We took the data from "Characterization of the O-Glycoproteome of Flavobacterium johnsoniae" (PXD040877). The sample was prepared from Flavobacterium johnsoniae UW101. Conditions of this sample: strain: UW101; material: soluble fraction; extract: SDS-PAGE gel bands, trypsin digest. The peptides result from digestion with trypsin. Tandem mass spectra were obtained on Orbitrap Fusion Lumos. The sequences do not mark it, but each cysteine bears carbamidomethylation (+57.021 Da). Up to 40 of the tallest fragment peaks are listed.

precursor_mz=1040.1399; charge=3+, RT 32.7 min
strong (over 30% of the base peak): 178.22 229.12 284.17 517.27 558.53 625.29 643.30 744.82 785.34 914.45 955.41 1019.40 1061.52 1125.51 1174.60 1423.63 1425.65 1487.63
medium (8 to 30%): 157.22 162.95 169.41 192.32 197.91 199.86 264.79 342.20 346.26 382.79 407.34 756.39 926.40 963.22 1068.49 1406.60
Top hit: IGDDKNITGFIVENDPSNGISM(ox)NEEEHK
Estimated confidence: highly likely, 90%
Modified residues: oxidation on M22
Calculated mass: 3117.4197 Da
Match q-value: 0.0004
Protein match: Acyl-CoA dehydrogenase domain protein (Fjoh_4756, A5FAM0)
Protein positions: 201-228
Neutral mass: 3117.398 Da
Residues whose order the peaks leave open: I1-N6, T8-G9, V12-D15, P16-I20, S21-M22, N23-E26, H27-K28
Matched peaks: 229.12 = internal VE, 284.17 = y2, 342.20 = internal IVE, 625.29 = b6-H2O, 643.30 = b6, 756.39 = b7, 785.34 = y6, 914.45 = b9, 955.41 = y8-CH4SO, 1019.40 = y8, 1061.52 = b10, 1068.49 = y9-CH4SO, 1125.51 = y10-CH4SO, 1174.60 = b11, 1487.63 = y13